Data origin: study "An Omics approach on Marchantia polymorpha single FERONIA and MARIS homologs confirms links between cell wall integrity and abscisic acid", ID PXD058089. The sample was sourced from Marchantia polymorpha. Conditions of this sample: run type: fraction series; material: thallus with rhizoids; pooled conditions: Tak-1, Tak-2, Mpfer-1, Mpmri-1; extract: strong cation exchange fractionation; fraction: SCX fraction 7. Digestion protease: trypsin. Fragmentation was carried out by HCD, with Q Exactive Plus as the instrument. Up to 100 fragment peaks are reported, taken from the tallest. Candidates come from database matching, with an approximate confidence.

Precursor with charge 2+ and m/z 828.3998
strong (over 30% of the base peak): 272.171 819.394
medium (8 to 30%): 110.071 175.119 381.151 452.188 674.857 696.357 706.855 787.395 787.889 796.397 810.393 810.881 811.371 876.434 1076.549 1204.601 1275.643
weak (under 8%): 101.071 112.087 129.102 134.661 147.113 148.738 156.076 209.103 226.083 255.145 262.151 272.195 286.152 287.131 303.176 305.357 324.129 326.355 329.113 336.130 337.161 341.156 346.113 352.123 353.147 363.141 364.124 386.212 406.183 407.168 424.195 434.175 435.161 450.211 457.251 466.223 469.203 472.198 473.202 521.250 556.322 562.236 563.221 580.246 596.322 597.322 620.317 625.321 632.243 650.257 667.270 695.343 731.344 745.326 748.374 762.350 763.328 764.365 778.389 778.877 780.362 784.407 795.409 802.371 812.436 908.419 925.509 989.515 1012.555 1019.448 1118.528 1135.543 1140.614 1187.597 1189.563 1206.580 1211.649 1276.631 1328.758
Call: QDHAQSLQQVAM(ox)QR
Probability correct: 99%
Modifications: oxidation on M12; Calculated mass: 1654.7846 Da; Share of listed intensity explained: 54%; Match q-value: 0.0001; Measured neutral mass: 1654.785 Da; Residues the ladder does not order: none
Matched peaks: 175.119 -> y1, 303.176 -> y2, 450.211 -> y3, 521.250 -> y4, 620.317 -> y5, 748.374 -> y6, 876.434 -> y7, 989.515 -> y8, 1076.549 -> y9, 1204.601 -> y10, 1275.643 -> y11, 706.855 -> y12^2+, 764.365 -> y13^2+, 381.151 -> b3, 452.188 -> b4, 580.246 -> b5, 780.362 -> b7, 908.419 -> b8, 1135.543 -> b10, 1206.580 -> b11, 286.152 -> y2-17, 386.212 -> y3-64, 457.251 -> y4-64, 556.322 -> y5-64, 731.344 -> y6-17, 812.436 -> y7-64, 1012.555 -> y9-64, 1140.614 -> y10-64, 1211.649 -> y11-64, 674.857 -> y12-64^2+, 226.083 -> b2-18, 363.141 -> b3-18, 364.124 -> b3-17, 434.175 -> b4-18, 435.161 -> b4-17, 562.236 -> b5-18, 563.221 -> b5-17, 650.257 -> b6-17, 762.350 -> b7-18, 763.328 -> b7-17, 1019.448 -> b9-17, 1118.528 -> b10-17, 1189.563 -> b11-17, 101.071 -> a1, 424.195 -> a4, 796.397 -> prec-64^2+, 819.394 -> prec-18^2+, 209.103 -> int(HA), 287.131 -> int(AQS), 324.129 -> int(DHA), 337.161 -> int(HAQ), 110.071 -> Imm-H, 112.087 -> Imm-R-17